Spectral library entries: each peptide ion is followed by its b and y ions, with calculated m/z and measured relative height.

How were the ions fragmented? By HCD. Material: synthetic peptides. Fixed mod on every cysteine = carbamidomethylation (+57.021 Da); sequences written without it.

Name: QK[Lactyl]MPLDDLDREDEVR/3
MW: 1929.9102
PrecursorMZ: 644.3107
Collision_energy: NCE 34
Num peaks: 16
175.119 802 y1
274.187 368 y2
329.182 132 b2
402.204 113 y6(2+)
403.230 176 y3
460.222 124 b3
516.259 237 y8(2+)
518.257 23 y4
573.773 223 y9(2+)
631.286 156 y10(2+)
647.299 31 y5
687.828 164 y11(2+)
736.355 999 y12(2+)
801.875 671 y13(2+)
803.401 87 y6
901.933 52 y14(2+)

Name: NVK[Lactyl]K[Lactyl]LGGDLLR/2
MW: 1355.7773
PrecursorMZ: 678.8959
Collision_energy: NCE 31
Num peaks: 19
175.119 266 y1
214.119 195 b2
288.203 49 y2
401.287 204 y3
414.235 579 b3
472.282 48 y8(2+)
516.314 25 y4
535.298 5 b9(2+)
572.340 291 y9(2+)
573.336 202 y5
614.351 140 b4
621.874 16 y10(2+)
630.357 873 y6
727.435 44 b5
743.441 999 y7
841.478 1 b7
943.557 817 y8
1143.673 526 y9
1242.742 3 y10

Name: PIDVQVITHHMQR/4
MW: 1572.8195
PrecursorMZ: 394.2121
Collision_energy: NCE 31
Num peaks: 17
175.119 999 y1
211.144 149 b2
303.178 80 y2
308.161 203 y7(3+)
326.171 520 b3
341.184 62 y8(3+)
354.672 574 y5(2+)
405.195 465 y6(2+)
425.239 239 b4
434.218 114 y3
461.737 379 y7(2+)
553.298 198 b5
571.277 247 y4
652.366 49 b6
708.336 167 y5
809.384 72 y6
922.468 17 y7

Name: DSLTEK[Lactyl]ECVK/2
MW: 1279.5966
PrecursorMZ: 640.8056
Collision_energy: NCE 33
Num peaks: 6
147.113 999 y1
203.066 880 b2
246.181 437 y2
316.150 318 b3
417.198 302 b4
567.753 186 b9(2+)

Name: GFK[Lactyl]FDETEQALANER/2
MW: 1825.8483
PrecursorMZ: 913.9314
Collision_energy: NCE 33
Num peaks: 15
175.119 328 y1
205.097 131 b2
304.162 63 y2
405.213 843 b3
418.204 383 y3
489.242 471 y4
602.326 270 y5
673.363 373 y6
801.421 295 y7
897.399 89 b7
930.464 366 y8
1031.512 523 y9
1160.554 403 y10
1275.581 799 y11
1422.650 999 y12

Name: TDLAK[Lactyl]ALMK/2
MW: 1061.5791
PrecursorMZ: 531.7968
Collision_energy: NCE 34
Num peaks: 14
147.113 362 y1
217.082 850 b2
278.153 300 y2
330.166 224 b3
331.699 32 y5(2+)
391.237 179 y3
401.203 33 b4
423.760 74 y7(2+)
462.274 380 y4
662.391 601 y5
672.356 30 b6
733.428 999 y6
846.512 635 y7
961.539 225 y8